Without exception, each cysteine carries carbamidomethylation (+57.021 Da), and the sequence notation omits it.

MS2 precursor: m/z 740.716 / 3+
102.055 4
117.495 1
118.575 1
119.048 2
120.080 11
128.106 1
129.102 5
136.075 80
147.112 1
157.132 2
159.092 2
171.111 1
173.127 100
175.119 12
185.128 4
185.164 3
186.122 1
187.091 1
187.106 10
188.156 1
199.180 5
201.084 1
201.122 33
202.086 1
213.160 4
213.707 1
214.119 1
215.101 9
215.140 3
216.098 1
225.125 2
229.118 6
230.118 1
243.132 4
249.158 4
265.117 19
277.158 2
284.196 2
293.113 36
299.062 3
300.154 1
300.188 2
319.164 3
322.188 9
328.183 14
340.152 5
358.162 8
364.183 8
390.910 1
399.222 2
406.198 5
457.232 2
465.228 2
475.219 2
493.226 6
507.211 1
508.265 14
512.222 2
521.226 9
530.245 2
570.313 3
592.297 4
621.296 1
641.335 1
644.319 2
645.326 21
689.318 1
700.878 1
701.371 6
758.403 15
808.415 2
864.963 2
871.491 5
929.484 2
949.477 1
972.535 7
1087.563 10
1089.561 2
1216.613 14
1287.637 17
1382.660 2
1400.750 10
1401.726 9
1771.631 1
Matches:
1. SLYELDVLAEDTILHWFR - 0.99
Modified residues: none
Molecular formula: C104H154N24O30
Share of listed intensity explained: 85%
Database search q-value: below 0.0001
Neutral mass: 2219.126 Da
Matched peaks: {"173.127": "a2", "136.075": "immonium Y", "293.113": "internal-YE", "201.122": "b2", "645.326": "y4", "265.117": "internal-YE-CO", "1287.637": "y10", "758.403": "y5", "328.183": "internal-LDV", "508.265": "y3", "1216.613": "y9", "175.119": "y1", "120.080": "immonium F", "1400.750": "y11", "1087.563": "y8", "187.106": "internal-DV-CO", "521.226": "internal-YELD", "215.101": "internal-DV", "322.188": "y2", "358.162": "internal-ELD", "364.183": "b3", "972.535": "y7", "229.118": "internal-LD", "493.226": "b4", "871.491": "y6", "406.198": "internal-LYE", "213.160": "internal-VL", "243.132": "internal-EL", "185.128": "internal-LA", "102.055": "immonium E", "215.140": "internal-TI", "185.164": "internal-VL-CO", "475.219": "b4-H2O", "644.319": "y10²⁺", "157.132": "internal-LA-CO", "399.222": "internal-DVLA", "159.092": "immonium W", "225.125": "internal-EL-H2O", "284.196": "internal-VLA", "700.878": "y11²⁺", "201.084": "internal-AE"}

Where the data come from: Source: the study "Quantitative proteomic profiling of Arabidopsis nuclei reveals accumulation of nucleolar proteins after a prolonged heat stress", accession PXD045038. In terms of species, the sample is from Arabidopsis thaliana. Conditions of this sample: strain: Col-0; material: seedling nuclei; time: 15-day-old seedlings; medium: MS medium with 1% sucrose; extract: nuclear protein extract. For digestion, trypsin was used. Mass spectrometer: Q Exactive Plus.